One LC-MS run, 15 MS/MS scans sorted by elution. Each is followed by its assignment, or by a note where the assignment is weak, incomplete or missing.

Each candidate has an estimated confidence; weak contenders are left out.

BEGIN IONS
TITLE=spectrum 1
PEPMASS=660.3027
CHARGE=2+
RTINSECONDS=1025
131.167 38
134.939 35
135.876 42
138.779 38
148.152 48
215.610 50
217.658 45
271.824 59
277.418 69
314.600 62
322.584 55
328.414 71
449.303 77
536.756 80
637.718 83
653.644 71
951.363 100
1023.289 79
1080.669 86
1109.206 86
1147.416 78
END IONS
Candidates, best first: no peptide assigned
Precursor neutral mass: 1318.591 Da

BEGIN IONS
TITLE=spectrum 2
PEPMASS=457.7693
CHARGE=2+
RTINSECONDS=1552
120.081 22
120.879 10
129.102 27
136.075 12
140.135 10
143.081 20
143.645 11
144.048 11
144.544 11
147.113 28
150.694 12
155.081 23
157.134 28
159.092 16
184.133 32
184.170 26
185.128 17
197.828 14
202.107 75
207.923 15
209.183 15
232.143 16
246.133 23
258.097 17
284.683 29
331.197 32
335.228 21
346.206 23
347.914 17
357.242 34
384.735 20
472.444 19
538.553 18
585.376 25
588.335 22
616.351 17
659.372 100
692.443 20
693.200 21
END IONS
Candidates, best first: {"AAIAEIQAK": "85%", "something unlisted": "15%"}
Modifications: none
Precursor neutral mass: 913.524 Da
Assignments:
129.102 y1-H2O
143.081 b2
147.113 y1
346.206 y3
588.335 y5
659.372 y6

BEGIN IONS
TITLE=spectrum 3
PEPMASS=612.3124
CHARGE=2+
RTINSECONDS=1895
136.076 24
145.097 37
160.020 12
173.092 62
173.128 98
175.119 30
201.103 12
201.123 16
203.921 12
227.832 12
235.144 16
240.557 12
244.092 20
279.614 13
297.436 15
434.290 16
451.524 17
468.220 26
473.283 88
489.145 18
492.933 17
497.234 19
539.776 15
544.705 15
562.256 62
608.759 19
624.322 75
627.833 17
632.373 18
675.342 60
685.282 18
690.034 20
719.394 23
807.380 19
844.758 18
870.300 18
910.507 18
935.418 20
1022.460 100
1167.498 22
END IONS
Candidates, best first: no reliable match
Precursor neutral mass: 1222.610 Da

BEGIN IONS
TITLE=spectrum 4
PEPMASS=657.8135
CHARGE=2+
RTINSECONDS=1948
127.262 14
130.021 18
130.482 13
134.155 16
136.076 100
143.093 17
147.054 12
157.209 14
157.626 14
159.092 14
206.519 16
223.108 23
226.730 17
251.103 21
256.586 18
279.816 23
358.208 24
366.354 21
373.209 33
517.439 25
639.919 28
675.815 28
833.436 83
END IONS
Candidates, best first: unidentified
Precursor neutral mass: 1313.612 Da

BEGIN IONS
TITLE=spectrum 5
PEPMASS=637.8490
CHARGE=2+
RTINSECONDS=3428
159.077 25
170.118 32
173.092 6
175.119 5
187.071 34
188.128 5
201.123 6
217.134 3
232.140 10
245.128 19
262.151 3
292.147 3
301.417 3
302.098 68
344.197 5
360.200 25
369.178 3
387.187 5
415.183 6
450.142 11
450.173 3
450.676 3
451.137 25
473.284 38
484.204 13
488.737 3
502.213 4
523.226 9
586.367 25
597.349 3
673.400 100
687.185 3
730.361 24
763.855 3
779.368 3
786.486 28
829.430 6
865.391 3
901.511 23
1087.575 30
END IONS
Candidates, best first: none found
Precursor neutral mass: 1273.683 Da

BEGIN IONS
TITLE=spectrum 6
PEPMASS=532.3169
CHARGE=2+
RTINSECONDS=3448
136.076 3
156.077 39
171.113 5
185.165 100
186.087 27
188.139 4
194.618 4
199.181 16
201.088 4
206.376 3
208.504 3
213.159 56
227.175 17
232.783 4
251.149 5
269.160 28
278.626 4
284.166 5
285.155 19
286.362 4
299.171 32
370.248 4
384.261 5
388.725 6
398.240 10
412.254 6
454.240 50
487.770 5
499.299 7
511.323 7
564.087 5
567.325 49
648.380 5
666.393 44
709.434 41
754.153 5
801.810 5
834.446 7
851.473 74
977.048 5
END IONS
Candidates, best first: no peptide assigned
Precursor neutral mass: 1062.619 Da

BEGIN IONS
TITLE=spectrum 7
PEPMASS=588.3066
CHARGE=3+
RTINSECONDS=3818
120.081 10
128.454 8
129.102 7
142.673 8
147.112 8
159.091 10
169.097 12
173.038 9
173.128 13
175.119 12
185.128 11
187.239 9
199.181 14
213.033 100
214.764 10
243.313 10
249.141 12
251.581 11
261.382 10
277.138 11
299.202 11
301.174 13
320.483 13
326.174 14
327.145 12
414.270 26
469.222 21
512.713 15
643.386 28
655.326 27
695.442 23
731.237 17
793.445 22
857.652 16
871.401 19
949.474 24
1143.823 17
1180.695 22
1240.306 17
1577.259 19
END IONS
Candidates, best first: {"KIDLPPEVSESVYMR": "90%"}
Modifications: none
Precursor neutral mass: 1761.898 Da
Assignments:
175.119 y1
469.222 y3
655.326 y5
793.445 b7
871.401 y7

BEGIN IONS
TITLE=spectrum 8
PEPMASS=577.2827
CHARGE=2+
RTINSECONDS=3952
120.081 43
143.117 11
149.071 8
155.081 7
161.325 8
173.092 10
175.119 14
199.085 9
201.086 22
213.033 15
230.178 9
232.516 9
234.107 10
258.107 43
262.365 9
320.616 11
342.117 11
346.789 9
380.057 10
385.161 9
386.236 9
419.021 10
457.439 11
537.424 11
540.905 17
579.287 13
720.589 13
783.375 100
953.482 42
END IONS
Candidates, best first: {"AEGLGFADFAR": "75%", "something unlisted": "25%"}
Precursor neutral mass: 1152.551 Da
Assignments:
120.081 imm(F)
173.092 a2
175.119 y1
201.086 b2
258.107 b3
579.287 y5
783.375 y7
953.482 y9

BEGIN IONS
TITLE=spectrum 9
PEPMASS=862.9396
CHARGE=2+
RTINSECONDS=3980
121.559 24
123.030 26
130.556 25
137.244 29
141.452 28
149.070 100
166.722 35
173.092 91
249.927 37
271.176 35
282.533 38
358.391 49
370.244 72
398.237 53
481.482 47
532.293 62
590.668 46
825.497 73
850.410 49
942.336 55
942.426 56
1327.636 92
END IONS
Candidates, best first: no reliable match
Precursor neutral mass: 1723.865 Da

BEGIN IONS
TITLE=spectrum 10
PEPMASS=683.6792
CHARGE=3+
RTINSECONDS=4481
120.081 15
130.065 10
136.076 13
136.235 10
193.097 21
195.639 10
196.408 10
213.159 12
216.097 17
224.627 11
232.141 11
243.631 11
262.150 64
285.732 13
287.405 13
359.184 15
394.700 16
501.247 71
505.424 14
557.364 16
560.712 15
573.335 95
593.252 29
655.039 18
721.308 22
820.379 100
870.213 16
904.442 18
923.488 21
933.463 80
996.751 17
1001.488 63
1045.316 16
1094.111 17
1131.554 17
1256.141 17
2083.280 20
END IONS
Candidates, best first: {"M(+15.99)LAGLSQASQILVQESDSR": "90%"}
Modifications: oxidation on M1
Precursor neutral mass: 2048.016 Da
Assignments:
262.150 y2
593.252 y5
721.308 y6
820.379 y7
933.463 y8

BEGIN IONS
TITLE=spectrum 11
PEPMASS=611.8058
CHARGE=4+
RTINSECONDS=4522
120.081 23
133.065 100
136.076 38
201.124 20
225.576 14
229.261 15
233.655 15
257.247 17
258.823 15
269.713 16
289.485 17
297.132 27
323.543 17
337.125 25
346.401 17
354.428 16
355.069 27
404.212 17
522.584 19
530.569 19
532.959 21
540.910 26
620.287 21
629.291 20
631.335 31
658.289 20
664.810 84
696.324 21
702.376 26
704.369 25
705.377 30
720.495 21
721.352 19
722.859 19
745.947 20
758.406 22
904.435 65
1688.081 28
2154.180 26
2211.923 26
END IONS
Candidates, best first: {"KHDIYDEDLQALVSDANLDAAK": "90%"}
Modifications: none
Precursor neutral mass: 2443.194 Da
Assignments:
136.076 imm(Y)
201.124 y2-NH3
404.212 y4
620.287 b10-H2O^2+
629.291 b10^2+
631.335 y6
664.810 b11^2+
702.376 y7
721.352 b12^2+
904.435 y9

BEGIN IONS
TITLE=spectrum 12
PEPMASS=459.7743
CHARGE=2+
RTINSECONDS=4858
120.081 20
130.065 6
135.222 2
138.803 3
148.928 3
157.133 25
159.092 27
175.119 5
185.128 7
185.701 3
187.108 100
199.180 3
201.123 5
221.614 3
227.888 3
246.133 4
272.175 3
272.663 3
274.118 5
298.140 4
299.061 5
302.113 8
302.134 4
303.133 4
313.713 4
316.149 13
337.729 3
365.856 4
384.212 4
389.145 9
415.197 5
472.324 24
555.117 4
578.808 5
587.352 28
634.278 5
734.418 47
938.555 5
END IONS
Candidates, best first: {"ALFDALLR": "80%", "something unlisted": "20%"}
Precursor neutral mass: 917.534 Da
Assignments:
120.081 imm(F)
157.133 a2
175.119 y1
185.128 b2
472.324 y4
587.352 y5
734.418 y6

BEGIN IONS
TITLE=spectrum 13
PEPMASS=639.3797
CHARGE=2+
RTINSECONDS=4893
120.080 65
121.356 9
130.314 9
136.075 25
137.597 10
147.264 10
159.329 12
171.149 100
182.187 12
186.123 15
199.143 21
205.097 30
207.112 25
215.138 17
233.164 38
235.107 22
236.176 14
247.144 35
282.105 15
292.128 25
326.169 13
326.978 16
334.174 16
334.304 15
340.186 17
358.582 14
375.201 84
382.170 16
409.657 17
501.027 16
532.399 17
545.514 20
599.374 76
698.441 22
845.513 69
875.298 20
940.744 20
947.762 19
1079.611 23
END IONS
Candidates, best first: {"VVYAFVPEIIK": "80%", "something unlisted": "20%"}
Precursor neutral mass: 1276.745 Da
Assignments:
120.080 imm(F)
136.075 imm(Y)
171.149 a2
199.143 b2
326.169 internal VPE
334.174 internal VYA
340.186 internal PEI
599.374 y5
698.441 y6
845.513 y7
1079.611 y9

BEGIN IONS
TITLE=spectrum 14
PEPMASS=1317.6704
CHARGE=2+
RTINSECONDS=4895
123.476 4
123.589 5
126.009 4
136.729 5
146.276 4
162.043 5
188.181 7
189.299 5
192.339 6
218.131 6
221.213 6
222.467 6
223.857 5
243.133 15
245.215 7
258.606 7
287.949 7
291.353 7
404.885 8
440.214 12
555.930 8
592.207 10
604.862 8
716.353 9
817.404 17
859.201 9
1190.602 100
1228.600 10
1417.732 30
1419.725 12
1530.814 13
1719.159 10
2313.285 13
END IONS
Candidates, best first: unknown
Precursor neutral mass: 2633.326 Da

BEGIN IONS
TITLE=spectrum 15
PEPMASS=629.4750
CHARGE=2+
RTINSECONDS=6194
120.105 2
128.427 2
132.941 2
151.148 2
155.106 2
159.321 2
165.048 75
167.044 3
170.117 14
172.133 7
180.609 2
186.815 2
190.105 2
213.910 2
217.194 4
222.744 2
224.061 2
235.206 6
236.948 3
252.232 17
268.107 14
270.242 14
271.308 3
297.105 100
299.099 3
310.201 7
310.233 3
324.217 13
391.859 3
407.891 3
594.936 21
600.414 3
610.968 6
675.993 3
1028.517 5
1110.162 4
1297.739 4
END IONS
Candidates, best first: no confident match
Precursor neutral mass: 1256.935 Da

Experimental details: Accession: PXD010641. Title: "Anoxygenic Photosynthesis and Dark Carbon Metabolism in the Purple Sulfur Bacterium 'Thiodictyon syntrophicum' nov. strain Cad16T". Sample species: Candidatus Thiodictyon syntrophicum str. Cad16. Sample details: strain: Cad16T; genome: GCA_002813775.1; material: cells from in situ dialysis bag culture; medium: autotrophic Pfennig's medium II; setting: Lake Cadagno chemocline, in situ. Peptides were generated by digestion with trypsin. Mass spectrometer Q Exactive, fragmentation HCD.